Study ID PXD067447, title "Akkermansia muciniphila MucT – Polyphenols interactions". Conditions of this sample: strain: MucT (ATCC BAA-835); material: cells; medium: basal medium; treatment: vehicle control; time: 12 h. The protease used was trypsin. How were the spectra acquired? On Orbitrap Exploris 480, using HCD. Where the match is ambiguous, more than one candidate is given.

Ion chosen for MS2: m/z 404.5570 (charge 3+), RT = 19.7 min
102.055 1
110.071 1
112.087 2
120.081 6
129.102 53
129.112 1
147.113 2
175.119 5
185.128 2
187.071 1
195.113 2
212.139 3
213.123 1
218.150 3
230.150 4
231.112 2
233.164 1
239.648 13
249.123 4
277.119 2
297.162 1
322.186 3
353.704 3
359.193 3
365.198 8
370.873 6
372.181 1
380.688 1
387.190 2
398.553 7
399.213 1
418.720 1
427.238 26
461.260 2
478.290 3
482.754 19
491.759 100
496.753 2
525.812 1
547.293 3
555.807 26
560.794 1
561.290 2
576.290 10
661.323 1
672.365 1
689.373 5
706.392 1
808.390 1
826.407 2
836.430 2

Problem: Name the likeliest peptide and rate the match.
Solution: TKEFIDRFR
How sure: 99%

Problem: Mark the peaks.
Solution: {"102.06": "imm. E", "112.09": "imm. R-NH3", "120.08": "imm. F", "175.12": "y1", "212.14": "b2-H2O", "213.12": "b2-NH3", "230.15": "b2", "239.65": "y3++", "249.12": "int(EF-CO)", "277.12": "int(EF)", "297.16": "y4++", "322.19": "y2", "353.70": "y5++", "359.19": "b3", "370.87": "y8+++", "398.55": "precursor-H2O+++", "418.72": "y6-NH3++", "427.24": "y6++", "461.26": "y3-NH3", "478.29": "y3", "482.75": "y7-H2O++", "491.76": "y7++", "547.29": "y8-NH3++", "555.81": "y8++", "576.29": "y4-NH3", "689.37": "y5-NH3"}